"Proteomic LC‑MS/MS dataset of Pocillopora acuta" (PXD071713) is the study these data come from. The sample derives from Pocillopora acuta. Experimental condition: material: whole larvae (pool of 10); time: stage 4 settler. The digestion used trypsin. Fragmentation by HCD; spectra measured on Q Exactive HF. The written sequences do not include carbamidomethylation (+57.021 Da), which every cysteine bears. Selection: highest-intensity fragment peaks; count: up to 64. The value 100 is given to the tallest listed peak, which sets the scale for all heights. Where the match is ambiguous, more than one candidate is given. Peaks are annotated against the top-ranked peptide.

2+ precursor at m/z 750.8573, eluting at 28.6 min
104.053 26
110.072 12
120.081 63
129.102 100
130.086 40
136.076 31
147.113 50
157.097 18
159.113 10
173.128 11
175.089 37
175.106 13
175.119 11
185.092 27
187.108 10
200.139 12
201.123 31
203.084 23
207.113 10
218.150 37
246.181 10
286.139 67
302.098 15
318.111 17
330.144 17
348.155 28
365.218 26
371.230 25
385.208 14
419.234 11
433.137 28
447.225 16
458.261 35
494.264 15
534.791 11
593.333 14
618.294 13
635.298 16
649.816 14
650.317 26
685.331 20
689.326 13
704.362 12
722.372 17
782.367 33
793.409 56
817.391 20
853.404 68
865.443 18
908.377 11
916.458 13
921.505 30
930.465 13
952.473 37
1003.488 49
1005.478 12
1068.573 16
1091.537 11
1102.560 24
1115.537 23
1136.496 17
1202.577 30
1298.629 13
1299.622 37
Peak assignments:
147.113 → y1 +K
218.150 → y2 +A
365.218 → y3 +F
494.264 → y4 +E
593.333 → y5 +V
722.372 → y6 +E
793.409 → y7 +A
921.505 → y8 +K
1068.573 → y9 +F
534.791 → y9²⁺
1298.629 → y11 +DD
649.816 → y11²⁺
685.331 → y12²⁺ +A
203.084 → b2 +MA
318.111 → b3 +D
433.137 → b4 +D
908.377 → b8
1136.496 → b10 +VE
129.102 → y1-H2O
130.086 → y1-NH3
200.139 → y2-H2O
201.123 → y2-NH3
704.362 → y6-H2O
175.089 → a2
302.098 → int(ADD)
330.144 → int(EFA-H2O)
348.155 → int(EFA)
447.225 → int(VEFA)
104.053 → M immonium
120.081 → F immonium
Proposed peptides:
* MADDFKAEVEFAK 99%
Precursor mass error: +2.3 ppm | Matched intensity: 51% | Protein: Thioredoxin domain-containing protein (pdam_00006148, A0A3M6TDS3) | Neutral mass: 1499.700 Da
Looks chimeric with: LGDIVSVQACPDVK (2+), giving y2 246.181, b3 286.139, y4 458.261, y5 618.294, y6 689.326, y7 817.391, y8 916.458, y9 1003.488, y10 1102.560